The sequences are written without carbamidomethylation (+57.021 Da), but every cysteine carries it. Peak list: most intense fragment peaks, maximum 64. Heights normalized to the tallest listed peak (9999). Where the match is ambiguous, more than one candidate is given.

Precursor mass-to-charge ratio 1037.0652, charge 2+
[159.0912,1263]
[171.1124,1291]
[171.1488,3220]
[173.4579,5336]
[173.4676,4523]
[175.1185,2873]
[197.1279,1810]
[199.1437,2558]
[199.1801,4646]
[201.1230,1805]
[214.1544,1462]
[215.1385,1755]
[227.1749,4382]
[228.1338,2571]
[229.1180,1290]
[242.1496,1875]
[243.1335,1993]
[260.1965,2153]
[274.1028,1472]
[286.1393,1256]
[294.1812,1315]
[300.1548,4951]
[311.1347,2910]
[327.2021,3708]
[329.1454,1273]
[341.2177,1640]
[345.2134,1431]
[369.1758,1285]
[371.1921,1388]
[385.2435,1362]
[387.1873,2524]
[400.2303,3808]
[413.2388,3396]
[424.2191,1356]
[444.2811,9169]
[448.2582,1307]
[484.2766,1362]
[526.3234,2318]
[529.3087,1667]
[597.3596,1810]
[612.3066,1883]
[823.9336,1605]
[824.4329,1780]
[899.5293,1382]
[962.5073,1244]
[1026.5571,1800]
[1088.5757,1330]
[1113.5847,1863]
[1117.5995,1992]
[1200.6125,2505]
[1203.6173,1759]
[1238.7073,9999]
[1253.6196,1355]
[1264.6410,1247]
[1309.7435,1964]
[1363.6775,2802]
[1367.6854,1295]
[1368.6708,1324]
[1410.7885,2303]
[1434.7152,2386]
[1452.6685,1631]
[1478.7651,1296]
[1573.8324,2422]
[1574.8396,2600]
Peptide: IIIGELAYSSGPNNSLPSIK 90%
Modified residues: none; Molecular formula: C93H153N23O30; Precursor mass error: +0.2 ppm; Share of listed intensity explained: 30%; Bond coverage: 9 of 19; Observed mass: 2072.116 Da; Order not fixed by the main ion series: I3-E5, G11-L16, P17-S18, I19-K20
Fragment assignments: y2 at 260.1965, y4 at 444.2811, y10 at 1026.5571, y11 at 1113.5847, y12 at 1200.6125, y13 at 1363.6775, y14 at 1434.7152, b2 at 227.1749, b5 at 526.3234, a2 at 199.1801, internal IGE at 300.1548, internal SSGP at 329.1454, internal GELA at 371.1921, internal IIGE at 413.2388

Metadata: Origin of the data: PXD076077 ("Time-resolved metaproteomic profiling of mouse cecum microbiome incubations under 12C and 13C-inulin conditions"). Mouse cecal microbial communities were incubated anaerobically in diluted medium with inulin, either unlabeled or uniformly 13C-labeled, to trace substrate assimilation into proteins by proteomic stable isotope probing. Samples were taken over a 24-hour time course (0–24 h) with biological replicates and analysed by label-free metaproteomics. For digestion, trypsin was used. Spectra were recorded on Orbitrap Fusion using HCD fragmentation.